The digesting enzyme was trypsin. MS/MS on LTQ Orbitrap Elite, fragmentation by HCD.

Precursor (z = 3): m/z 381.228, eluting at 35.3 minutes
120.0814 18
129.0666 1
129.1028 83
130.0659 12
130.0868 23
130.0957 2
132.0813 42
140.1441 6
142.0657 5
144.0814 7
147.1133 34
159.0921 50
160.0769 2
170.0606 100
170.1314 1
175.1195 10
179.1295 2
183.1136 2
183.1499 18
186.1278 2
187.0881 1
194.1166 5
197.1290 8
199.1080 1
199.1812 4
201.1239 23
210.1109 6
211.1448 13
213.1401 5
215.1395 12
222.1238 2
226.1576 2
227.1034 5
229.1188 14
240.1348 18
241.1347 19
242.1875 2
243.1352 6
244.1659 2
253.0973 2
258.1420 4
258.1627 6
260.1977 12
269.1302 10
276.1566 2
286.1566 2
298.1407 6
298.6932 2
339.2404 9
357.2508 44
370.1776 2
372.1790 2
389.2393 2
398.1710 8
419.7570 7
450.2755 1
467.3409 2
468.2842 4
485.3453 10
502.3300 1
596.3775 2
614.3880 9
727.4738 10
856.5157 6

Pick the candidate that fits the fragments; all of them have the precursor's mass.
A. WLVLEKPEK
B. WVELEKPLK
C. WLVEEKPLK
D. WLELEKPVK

B

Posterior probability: 0.99
Peaks accounted for: y1+ = 147.1133; y2+ = 260.1977; y3+ = 357.2508; y3++ = 179.1295; y4+ = 485.3453; y5+ = 614.3880; y6+ = 727.4738; y7+ = 856.5157; b2+ = 286.1566; y1-H2O+ = 129.1028; y1-NH3+ = 130.0868; y2-H2O+ = 242.1875; y3-H2O+ = 339.2404; y5-H2O+ = 596.3775; y5-H2O++ = 298.6932; y7-H2O++ = 419.7570; a2+ = 258.1627; internal ELE = 372.1790; internal LEKP = 468.2842; W immonium = 159.0921